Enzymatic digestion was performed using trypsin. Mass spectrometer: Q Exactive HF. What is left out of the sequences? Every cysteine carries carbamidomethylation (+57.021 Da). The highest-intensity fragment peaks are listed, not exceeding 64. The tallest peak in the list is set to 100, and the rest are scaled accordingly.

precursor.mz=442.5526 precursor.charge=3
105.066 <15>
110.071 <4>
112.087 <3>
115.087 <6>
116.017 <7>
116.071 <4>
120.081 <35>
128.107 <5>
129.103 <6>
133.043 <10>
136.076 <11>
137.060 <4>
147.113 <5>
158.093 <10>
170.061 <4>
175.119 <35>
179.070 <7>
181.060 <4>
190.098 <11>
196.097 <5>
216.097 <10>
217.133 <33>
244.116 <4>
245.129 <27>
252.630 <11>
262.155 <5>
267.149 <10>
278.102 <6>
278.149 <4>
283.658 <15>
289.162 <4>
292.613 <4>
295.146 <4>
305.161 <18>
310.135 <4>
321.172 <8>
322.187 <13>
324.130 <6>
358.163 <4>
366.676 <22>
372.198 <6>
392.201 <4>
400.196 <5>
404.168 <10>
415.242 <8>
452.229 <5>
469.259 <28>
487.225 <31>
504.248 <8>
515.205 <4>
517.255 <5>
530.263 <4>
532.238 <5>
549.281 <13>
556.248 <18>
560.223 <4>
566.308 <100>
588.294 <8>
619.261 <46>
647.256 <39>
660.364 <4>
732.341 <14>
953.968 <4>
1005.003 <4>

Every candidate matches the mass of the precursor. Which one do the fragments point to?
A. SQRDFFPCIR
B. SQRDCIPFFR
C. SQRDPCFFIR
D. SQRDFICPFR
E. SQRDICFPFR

Answer: B

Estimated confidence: 99%
What each peak is:
immonium R-NH3: 112.09
immonium F: 120.08
immonium C(cam): 133.04
y1-NH3: 158.09
y1: 175.12
b2: 216.10
internal PF-CO: 217.13
b4(2+): 244.12
internal PF: 245.13
internal FF-CO: 267.15
y4(2+): 283.66
internal FF: 295.15
y2-NH3: 305.16
y2: 322.19
b5(2+): 324.13
b3: 372.20
internal QRD: 400.20
y3-NH3: 452.23
y3: 469.26
b4: 487.23
y4-NH3: 549.28
internal QRDC: 560.22
y4: 566.31
a5: 619.26
b5: 647.26